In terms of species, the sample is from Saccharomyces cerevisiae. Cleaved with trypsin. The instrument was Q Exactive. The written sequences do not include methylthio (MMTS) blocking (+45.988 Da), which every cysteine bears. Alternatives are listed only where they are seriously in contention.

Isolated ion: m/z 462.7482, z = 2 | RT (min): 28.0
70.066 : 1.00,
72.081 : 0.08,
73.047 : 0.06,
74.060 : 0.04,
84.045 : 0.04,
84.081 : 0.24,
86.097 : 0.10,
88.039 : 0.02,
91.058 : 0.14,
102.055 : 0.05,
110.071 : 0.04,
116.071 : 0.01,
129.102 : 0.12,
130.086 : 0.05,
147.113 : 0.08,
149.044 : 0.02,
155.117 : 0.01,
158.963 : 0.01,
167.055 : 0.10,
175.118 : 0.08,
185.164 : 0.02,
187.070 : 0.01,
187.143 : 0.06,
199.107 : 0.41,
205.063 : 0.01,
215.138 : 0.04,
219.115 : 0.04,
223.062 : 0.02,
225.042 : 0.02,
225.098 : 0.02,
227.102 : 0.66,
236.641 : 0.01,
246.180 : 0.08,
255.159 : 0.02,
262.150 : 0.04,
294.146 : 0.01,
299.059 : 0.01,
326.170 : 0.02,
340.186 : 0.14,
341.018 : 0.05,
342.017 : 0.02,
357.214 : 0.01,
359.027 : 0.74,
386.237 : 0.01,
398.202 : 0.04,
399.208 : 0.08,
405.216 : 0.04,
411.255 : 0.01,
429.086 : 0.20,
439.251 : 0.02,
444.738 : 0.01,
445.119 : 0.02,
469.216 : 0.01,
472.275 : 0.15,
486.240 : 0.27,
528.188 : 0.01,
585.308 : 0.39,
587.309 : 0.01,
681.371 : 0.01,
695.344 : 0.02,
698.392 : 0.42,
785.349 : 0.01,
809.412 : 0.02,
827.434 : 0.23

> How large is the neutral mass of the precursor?
In daltons, 923.482, from (m/z − 1.00728) × 2.

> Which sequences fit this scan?
LIDPSHSR (0.85)

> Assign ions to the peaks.
Imm-P 70.066
y4 486.240
Imm-L/I 86.097
y1 175.118
y3 399.208
y2 262.150
Imm-H 110.071
internal IDP 326.170
Imm-D 88.039
b4 439.251
y4-NH3 469.216

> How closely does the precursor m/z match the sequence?
The deviation from the calculated m/z of 462.7485 is -0.7 ppm.

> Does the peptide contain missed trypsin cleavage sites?
No missed cleavages.

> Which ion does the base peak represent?
The annotation at m/z 70.066 is Imm-P, which stands for the immonium ion of proline.